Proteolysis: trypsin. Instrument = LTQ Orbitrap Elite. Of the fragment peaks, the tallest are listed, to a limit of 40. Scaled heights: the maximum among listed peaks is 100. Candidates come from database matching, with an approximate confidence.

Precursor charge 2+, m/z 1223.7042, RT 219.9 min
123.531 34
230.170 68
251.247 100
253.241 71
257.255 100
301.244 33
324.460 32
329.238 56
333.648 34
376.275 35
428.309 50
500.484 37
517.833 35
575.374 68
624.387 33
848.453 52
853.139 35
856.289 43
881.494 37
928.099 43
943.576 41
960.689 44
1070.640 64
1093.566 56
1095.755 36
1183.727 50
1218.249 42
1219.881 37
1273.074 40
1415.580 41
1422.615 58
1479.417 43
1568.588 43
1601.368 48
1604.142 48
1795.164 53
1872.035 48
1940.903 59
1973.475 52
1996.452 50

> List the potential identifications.
[TMT6plex]-VVFGPELVLLGPDEQFTK[TMT6plex], secure, 99%

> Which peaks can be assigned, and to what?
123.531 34 unassigned
230.170 68 intact tag
251.247 100 unassigned
253.241 71 unassigned
257.255 100 unassigned
301.244 33 a1
324.460 32 unassigned
329.238 56 b1
333.648 34 unassigned
376.275 35 y1
428.309 50 b2
500.484 37 unassigned
517.833 35 unassigned
575.374 68 b3
624.387 33 y3
848.453 52 unassigned
853.139 35 unassigned
856.289 43 unassigned
881.494 37 y5
928.099 43 unassigned
943.576 41 unassigned
960.689 44 unassigned
1070.640 64 b8
1093.566 56 y7
1095.755 36 unassigned
1183.727 50 b9
1218.249 42 unassigned
1219.881 37 unassigned
1273.074 40 unassigned
1415.580 41 unassigned
1422.615 58 unassigned
1479.417 43 unassigned
1568.588 43 unassigned
1601.368 48 unassigned
1604.142 48 unassigned
1795.164 53 unassigned
1872.035 48 y15
1940.903 59 unassigned
1973.475 52 unassigned
1996.452 50 unassigned

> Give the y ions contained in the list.
y1, y3, y5, y7 and y15.

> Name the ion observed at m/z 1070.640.
The peak at m/z 1070.640 belongs to b8, i.e. the first 8 residues (VVFGPELV), charge 1+.

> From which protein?
Major vault protein (MGAL_10B032723, A0A8B6C603), residues 529 to 546.